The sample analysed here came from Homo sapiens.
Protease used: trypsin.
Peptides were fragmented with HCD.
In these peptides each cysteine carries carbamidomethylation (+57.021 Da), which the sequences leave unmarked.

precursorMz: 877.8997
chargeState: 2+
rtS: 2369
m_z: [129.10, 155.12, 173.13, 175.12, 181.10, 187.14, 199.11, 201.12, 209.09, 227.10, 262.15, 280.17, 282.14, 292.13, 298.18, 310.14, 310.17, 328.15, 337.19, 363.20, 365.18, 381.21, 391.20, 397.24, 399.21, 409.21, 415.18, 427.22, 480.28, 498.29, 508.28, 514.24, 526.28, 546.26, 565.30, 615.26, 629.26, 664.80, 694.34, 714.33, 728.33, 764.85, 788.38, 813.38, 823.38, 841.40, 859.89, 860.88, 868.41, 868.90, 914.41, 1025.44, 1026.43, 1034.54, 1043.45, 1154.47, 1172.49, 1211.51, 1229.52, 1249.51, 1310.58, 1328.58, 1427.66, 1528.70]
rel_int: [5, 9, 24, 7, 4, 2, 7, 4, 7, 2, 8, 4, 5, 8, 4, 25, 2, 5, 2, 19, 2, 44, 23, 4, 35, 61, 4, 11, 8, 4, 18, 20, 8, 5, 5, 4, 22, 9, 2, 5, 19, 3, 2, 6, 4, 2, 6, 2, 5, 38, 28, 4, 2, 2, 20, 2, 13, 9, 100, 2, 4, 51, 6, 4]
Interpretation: Q[Deamidated]PTVVGEEWVDDHSR - 99%
Modifications: deamidation on Q1; Calculated monoisotopic mass: 1753.7907 Da; Error: -3.4 ppm; Backbone bonds with an ion: 14 of 14; Protein match: Cornulin (CRNN, Q9UBG3); Protein positions: 434-448; Protein's organism: Homo sapiens; Precursor neutral mass: 1753.785 Da
Explained peaks: y1+ = 175.12, y2+ = 262.15, y3+ = 399.21, y4+ = 514.24, y5+ = 629.26, y6+ = 728.33, y7+ = 914.41, y8+ = 1043.45, y9+ = 1172.49, y10+ = 1229.52, y10++ = 615.26, y11+ = 1328.58, y11++ = 664.80, y12+ = 1427.66, y12++ = 714.33, y13+ = 1528.70, y13++ = 764.85, y14++ = 813.38, b2+ = 227.10, b3+ = 328.15, b4+ = 427.22, b5+ = 526.28, b8+ = 841.40, y8-H2O+ = 1025.44, y8-NH3+ = 1026.43, y9-H2O+ = 1154.47, y10-H2O+ = 1211.51, y11-H2O+ = 1310.58, b2-H2O+ = 209.09, b3-H2O+ = 310.14, b4-H2O+ = 409.21, b5-H2O+ = 508.28, b6-H2O+ = 565.30, b7-H2O+ = 694.34, b8-H2O+ = 823.38, a2+ = 199.11, a5+ = 498.29, prec-H2O++ = 868.90, int(TV-CO) = 173.13, int(TV) = 201.12, int(PTV-H2O) = 280.17, int(PTV) = 298.18, int(PTVV) = 397.24, int(VGEE) = 415.18